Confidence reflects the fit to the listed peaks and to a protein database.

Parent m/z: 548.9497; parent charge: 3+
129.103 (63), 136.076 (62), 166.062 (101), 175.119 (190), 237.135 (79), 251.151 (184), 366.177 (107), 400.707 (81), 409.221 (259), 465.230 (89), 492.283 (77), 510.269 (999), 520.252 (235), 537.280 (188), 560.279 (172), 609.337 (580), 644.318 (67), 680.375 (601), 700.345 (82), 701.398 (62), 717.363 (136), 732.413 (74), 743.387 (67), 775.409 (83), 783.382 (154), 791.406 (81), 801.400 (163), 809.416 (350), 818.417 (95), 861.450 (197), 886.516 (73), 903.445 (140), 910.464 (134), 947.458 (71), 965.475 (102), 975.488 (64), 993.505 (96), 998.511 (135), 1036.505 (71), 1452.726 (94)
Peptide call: unidentified
Measured neutral mass: 1643.827 Da

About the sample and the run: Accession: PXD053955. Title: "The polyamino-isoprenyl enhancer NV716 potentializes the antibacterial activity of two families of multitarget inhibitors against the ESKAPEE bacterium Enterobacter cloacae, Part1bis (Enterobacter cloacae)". The material is from Enterobacter cloacae. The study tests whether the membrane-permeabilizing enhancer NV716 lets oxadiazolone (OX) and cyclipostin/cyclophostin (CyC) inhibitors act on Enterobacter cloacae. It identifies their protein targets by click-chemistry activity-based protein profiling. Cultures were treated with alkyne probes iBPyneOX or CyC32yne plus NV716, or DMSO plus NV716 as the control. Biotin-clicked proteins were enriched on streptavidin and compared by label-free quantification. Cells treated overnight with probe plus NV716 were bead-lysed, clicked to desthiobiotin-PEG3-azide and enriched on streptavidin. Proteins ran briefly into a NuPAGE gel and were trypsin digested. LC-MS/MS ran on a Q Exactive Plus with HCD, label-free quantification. Digestion: trypsin. Tandem mass spectra were obtained on Q Exactive Plus. These are deconvoluted peaks, so an ion of higher charge, the precursor included, can appear at its 1+ m/z.